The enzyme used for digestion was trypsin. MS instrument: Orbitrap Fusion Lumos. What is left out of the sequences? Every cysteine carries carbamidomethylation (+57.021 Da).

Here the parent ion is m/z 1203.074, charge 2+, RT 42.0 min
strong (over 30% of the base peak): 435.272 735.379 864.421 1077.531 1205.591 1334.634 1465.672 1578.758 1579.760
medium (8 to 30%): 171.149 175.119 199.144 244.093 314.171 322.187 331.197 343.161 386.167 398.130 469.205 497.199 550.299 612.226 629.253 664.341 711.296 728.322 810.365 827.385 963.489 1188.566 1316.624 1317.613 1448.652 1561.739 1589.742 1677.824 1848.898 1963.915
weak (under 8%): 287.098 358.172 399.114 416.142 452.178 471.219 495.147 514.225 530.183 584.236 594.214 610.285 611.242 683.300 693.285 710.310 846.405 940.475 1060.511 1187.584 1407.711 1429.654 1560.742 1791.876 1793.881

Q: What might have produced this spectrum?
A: VVDQN[Deamidated]GNVLMEQNVEANDIFR, high

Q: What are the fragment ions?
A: 1465.672 -> y12, 1334.634 -> y11, 1579.760 -> y13 isotope, 1578.758 -> y13, 864.421 -> y7, 1205.591 -> y10, 1077.531 -> y9, 735.379 -> y6, 435.272 -> y3, 171.149 -> a2, 963.489 -> y8, 199.144 -> b2, 175.119 -> y1, 1188.566 -> y10-NH3, 664.341 -> y5, 1317.613 -> y11-NH3, 550.299 -> y4, 386.167 -> int. N[Deamidated]GNV, 244.093 -> int. DQ, 1316.624 -> y11-H2O, 728.322 -> b7, 322.187 -> y2, 1677.824 -> y14, 1448.652 -> y12-NH3, 711.296 -> b7-NH3, 1848.898 -> y16, 1963.915 -> y17, 1561.739 -> y13-NH3, 827.385 -> b8, 810.365 -> b8-NH3, 343.161 -> int. VDQ, 314.171 -> b3, 287.098 -> int. N[Deamidated]GN, 1187.584 -> y10-H2O, 710.310 -> b7-H2O, 1060.511 -> y9-NH3, 940.475 -> b9, 846.405 -> y7-H2O, 416.142 -> int. DQN[Deamidated]G, 471.219 -> int. EQNV, 1791.876 -> y15, 1560.742 -> y13-H2O

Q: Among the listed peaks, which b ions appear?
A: b2, b3, b7, b8 and b9.

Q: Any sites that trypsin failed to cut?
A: The peptide contains none.

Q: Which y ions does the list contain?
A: y1, y2, y3, y4, y5, y6, y7, y8, y9, y10, y11, y12, y13, y14, y15, y16 and y17.

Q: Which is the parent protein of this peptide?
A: Isocitrate dehydrogenase [NADP] (Fjoh_2181, A5FHV4), residues 436 to 456.